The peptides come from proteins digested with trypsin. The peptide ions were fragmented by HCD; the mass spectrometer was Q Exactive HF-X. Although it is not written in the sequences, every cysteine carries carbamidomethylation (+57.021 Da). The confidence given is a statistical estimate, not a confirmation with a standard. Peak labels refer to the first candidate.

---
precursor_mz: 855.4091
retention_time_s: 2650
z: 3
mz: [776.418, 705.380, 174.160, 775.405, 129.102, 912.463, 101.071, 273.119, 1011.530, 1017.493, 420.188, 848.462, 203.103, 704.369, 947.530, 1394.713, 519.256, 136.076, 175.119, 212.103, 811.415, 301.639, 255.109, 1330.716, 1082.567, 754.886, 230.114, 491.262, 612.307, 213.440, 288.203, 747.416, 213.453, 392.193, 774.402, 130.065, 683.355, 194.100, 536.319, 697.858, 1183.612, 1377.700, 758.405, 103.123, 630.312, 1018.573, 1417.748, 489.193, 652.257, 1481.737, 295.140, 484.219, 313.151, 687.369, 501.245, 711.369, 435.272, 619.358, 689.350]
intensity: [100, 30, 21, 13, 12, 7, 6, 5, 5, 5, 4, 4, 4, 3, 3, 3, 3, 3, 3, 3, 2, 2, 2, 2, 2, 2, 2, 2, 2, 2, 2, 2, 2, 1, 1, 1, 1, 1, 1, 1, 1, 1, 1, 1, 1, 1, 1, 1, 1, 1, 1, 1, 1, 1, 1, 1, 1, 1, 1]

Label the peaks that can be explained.
101.071 immonium Q, 136.076 immonium Y, 175.119 y1, 255.109 b3-H2O, 273.119 b3, 288.203 y2, 392.193 a4, 420.188 b4, 435.272 y3, 491.262 a5, 501.245 b5-H2O, 519.256 b5, 536.319 y4, 619.358 y5-CH4SO, 683.355 y5, 689.350 y12-NH3(2+), 697.858 y12(2+), 747.416 y6-CH4SO, 811.415 y6, 848.462 y7-CH4SO, 912.463 y7, 947.530 y8-CH4SO, 1011.530 y8, 1018.573 y9-CH4SO, 1082.567 y9, 1183.612 y10, 1330.716 y12-CH4SO, 1394.713 y12, 1417.748 y13-CH4SO, 1481.737 y13

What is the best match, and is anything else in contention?
1. GSQFVYGDTQSPNTAVTQM(+15.99)TFLR (high)

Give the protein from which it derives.
Collagen alpha-1(II) chain (col5a2.L, A0A8J0TVM2), residues 1361 to 1383; the same sequence is also encoded elsewhere (other genes: 1).

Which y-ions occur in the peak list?
y1, y2, y3, y4, y5, y6, y7, y8, y9, y10, y12 and y13.

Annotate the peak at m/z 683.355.
m/z 683.355 is y5: the last 5 residues (MTFLR), charge 1+.